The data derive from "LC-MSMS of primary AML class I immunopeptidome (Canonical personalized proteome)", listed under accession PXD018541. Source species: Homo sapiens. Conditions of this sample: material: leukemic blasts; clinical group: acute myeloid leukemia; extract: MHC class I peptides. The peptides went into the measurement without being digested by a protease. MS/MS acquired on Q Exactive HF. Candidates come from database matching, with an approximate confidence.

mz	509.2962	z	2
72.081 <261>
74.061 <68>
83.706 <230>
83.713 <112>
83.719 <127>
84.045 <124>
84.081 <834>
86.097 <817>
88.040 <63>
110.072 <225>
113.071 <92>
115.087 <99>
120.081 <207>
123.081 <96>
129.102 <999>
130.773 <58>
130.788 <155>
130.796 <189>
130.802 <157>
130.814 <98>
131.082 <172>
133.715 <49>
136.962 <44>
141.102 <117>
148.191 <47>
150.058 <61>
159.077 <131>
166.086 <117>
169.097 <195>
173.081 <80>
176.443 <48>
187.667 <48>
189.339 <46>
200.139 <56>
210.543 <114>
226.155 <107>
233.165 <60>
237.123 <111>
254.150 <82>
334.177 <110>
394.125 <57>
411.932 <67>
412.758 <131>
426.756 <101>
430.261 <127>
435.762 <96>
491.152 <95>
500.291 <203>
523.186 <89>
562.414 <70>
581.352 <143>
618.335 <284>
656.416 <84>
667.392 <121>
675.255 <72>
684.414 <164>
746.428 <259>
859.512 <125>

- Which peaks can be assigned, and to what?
  166.086 = y1; 237.123 = y2; 334.177 = y3; 618.335 = y5; 746.428 = y6; 859.512 = y7; 430.261 = y7^2; 159.077 = b2; 684.414 = b6; 426.756 = b8^2; 254.150 = b3-H2O; 667.392 = b6-NH3; 131.082 = a2; 656.416 = a6; 500.291 = parent-H2O^2; 74.061 = immonium T; 84.045 = immonium Q-NH3; 84.081 = immonium K-NH3; 86.097 = immonium L/I; 120.081 = immonium F

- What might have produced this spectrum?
  * GTLKRQPAF, 99%

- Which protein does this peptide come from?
  Protein C-ets-2 (ETS2, P15036), residues 21 to 29.

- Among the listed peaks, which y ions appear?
  y1, y2, y3, y5, y6 and y7.

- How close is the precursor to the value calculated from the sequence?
  Calculation gives m/z 509.2956, hence an error of +1.1 ppm.

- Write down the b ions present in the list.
  b2, b6 and b8.